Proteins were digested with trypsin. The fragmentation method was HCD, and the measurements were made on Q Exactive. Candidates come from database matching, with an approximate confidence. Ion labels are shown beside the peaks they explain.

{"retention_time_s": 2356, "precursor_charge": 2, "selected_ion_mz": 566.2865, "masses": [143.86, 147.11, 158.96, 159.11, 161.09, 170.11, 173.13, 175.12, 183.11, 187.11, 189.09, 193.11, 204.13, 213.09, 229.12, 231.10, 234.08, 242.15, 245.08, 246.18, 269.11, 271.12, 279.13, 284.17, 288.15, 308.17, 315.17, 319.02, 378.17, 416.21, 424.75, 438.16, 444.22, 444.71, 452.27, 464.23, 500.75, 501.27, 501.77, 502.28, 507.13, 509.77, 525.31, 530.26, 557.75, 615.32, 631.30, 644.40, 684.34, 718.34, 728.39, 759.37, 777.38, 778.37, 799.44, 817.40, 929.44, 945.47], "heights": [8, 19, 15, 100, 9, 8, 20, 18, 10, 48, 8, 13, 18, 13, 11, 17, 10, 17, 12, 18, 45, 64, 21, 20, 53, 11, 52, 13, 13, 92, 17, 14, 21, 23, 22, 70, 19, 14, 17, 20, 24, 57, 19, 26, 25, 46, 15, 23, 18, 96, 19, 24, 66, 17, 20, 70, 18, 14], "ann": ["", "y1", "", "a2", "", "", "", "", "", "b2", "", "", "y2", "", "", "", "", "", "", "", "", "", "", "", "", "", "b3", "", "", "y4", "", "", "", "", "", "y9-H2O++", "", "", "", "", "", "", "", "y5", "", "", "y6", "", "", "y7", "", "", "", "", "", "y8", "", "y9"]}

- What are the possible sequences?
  {"SVQVSTNPDGK": "almost certain"}

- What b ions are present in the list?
  b2 and b3.

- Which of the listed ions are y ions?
  y1, y2, y4, y5, y6, y7, y8 and y9.